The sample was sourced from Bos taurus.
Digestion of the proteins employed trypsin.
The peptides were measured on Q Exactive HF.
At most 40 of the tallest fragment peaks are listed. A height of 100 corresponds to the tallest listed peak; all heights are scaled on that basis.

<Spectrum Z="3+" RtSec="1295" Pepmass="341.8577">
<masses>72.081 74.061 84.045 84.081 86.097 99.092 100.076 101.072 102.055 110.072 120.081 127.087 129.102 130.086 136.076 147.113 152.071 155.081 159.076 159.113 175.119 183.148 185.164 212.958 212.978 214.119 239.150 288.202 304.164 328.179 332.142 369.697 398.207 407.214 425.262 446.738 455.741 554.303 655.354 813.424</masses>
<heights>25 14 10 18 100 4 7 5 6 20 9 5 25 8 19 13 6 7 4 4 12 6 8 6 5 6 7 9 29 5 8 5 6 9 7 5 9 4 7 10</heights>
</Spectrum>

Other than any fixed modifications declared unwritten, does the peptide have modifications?
No, none to report.

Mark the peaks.
175.119 y_1, 288.202 y_2, 425.262 y_3, 554.303 y_4, 655.354 y_5, 328.179 y_5^2, 813.424 y_7, 407.214 y_7^2, 455.741 y_8^2, 304.164 y_8^3, 369.697 y_6-H2O^2, 398.207 y_7-H2O^2, 446.738 y_8-H2O^2, 183.148 a_2, 127.087 PG-CO internal, 155.081 PG internal, 159.076 GT internal, 74.061 Imm-T, 84.045 Imm-E-H2O, 86.097 Imm-L/I, 102.055 Imm-E, 110.072 Imm-H

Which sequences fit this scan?
LPGTTEHLR
Est. probability: 99%